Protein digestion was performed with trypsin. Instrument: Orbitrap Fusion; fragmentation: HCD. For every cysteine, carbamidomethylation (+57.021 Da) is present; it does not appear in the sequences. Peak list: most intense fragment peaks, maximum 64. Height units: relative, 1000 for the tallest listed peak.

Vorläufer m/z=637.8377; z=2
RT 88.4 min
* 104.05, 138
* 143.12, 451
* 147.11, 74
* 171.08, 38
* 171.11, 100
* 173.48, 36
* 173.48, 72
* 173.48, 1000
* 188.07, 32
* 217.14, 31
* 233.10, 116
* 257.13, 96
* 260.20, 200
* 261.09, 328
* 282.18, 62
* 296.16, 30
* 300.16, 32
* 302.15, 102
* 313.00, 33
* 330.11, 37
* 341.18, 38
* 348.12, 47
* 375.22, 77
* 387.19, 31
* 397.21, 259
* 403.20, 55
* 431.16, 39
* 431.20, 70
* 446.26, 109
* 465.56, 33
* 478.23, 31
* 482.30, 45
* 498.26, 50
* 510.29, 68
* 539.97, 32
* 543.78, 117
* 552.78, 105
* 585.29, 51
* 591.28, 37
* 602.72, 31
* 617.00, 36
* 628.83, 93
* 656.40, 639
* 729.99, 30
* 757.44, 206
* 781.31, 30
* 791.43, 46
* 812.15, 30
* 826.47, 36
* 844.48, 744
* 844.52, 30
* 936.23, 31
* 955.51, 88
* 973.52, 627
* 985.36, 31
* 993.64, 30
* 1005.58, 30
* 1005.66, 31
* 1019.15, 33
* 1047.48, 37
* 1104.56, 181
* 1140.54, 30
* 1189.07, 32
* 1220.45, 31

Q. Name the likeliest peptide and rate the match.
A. GLMESTPLADIK
Certainty: confident
Lower-ranked matches: none close

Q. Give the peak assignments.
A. 844.48 y(8) | 656.40 y(6) | 973.52 y(9) | 143.12 a(2) | 261.09 int. ME | 397.21 int. PLAD | 757.44 y(7) | 260.20 y(2) | 1104.56 y(10) | 104.05 imm. M | 543.78 y(10)-H2O++ | 233.10 int. ME-CO | 446.26 y(4) | 552.78 y(10)++ | 302.15 b(3) | 171.11 b(2) | 628.83 precursor-H2O++ | 955.51 y(9)-H2O | 375.22 y(3) | 147.11 y(1) | 431.20 b(4) | 510.29 int. PLADI | 282.18 int. PLA | 403.20 a(4) | 348.12 int. MES | 330.11 int. MES-H2O | 826.47 y(8)-H2O | 300.16 int. LAD

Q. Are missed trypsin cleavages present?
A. None.

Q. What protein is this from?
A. DJ-1/PfpI domain-containing protein (CHLRE_01g004900v5, A0A2K3E4Y8), residues 79 to 90.

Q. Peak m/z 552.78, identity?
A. The ion y(10)++ accounts for m/z 552.78: the last 10 residues (MESTPLADIK), charge 2+.